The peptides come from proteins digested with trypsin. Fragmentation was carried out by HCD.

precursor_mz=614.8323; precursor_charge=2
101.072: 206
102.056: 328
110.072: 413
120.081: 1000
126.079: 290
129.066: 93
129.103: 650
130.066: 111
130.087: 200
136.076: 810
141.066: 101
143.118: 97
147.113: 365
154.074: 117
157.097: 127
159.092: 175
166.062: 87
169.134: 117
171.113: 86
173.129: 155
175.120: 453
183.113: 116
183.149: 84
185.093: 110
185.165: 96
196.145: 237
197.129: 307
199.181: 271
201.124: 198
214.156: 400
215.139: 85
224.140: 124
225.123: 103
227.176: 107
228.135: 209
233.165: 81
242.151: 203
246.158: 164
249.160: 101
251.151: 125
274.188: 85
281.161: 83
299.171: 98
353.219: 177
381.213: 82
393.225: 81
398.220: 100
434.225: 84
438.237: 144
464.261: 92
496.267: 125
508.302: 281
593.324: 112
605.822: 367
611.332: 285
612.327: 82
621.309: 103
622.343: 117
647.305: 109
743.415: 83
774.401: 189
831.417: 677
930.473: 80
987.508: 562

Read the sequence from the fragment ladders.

Precursor at m/z 614.8323 and 2+, hence neutral mass 1227.650 Da.

The y ions, taken from the C-terminus, build up from water plus a proton (19.018):
y1 175.120: +156.102 = R
y2 246.158: +71.038 = A
y3 393.225: +147.067 = F
y4 464.261: +71.036 = A
y5 611.332: +147.071 = F
y6 774.401: +163.069 = Y
y7 831.417: +57.016 = G
y8 930.473: +99.056 = V
y9 987.508: +57.035 = G
From the last y ion to the whole peptide (MH+): 241.15 = a gap (could be L/I + Q, in either order)

b ladder, starting at 1.007 for a proton, read from the N-terminus:
b2 242.151: +241.144 = a gap (could be L/I + Q, in either order)
b3 299.171: +57.020 = G

That gives (241.144 Da)GVGYFAFAR; these steps do not settle the rest.

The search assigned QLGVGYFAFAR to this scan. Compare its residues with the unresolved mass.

The gap of 241.144 is QL, calculated 241.143.
Total: 1227.640 Da calculated, 1227.650 Da from the precursor.

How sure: 99%
Peak annotations:
* 120.081 = F immonium
* 136.076 = Y immonium
* 831.417 = y7
* 129.103 = internal GV-CO
* 987.508 = y9
* 175.120 = y1
* 214.156 = a2
* 605.822 = precursor-H2O 2+
* 611.332 = y5
* 101.072 = a1
* 242.151 = b2
* 774.401 = y6
* 246.158 = y2
* 438.237 = b5-NH3
* 157.097 = internal GV
* 224.140 = b2-H2O
* 225.123 = b2-NH3
* 299.171 = b3
* 143.118 = internal LG-CO
* 464.261 = y4
* 171.113 = internal LG
* 281.161 = b3-H2O
* 381.213 = b4-NH3
* 393.225 = y3
* 930.473 = y8